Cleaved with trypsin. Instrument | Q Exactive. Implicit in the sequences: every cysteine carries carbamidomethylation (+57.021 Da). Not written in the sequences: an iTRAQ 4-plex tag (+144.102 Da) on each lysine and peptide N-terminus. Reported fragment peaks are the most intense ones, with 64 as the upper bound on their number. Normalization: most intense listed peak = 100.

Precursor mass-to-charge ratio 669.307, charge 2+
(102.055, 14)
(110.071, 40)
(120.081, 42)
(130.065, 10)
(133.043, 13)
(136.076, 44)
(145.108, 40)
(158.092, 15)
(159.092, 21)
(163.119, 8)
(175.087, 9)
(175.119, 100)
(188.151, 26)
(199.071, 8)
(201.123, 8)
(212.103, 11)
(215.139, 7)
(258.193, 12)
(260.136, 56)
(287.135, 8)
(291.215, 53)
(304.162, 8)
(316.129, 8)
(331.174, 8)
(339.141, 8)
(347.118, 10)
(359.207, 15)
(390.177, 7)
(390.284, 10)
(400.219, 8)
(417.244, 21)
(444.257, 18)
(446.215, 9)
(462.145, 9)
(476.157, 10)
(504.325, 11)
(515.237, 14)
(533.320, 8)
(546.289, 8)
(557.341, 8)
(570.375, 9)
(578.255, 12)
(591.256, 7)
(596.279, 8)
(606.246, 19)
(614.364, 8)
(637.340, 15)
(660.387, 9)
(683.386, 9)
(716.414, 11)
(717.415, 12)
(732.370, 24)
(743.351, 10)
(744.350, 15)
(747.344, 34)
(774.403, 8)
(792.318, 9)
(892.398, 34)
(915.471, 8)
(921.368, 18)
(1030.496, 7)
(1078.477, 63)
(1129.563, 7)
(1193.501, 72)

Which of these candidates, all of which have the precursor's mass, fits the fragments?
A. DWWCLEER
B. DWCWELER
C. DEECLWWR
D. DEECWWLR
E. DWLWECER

Answer: B
Count of matched b and y ions: 8 for A, 12 for B, 3 for C, 3 for D and 6 for E.

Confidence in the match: 99%
Fragment matches: 102.055 -> immonium E | 133.043 -> immonium C(cam) | 145.108 -> whole tag | 158.092 -> y1-NH3 | 159.092 -> immonium W | 175.119 -> y1 | 260.136 -> b1 | 287.135 -> y2-NH3 | 304.162 -> y2 | 400.219 -> y3-NH3 | 417.244 -> y3 | 446.215 -> b2 | 476.157 -> CWE internal | 546.289 -> y4 | 578.255 -> a3 | 606.246 -> b3 | 732.370 -> y5 | 792.318 -> b4 | 892.398 -> y6 | 921.368 -> b5 | 1078.477 -> y7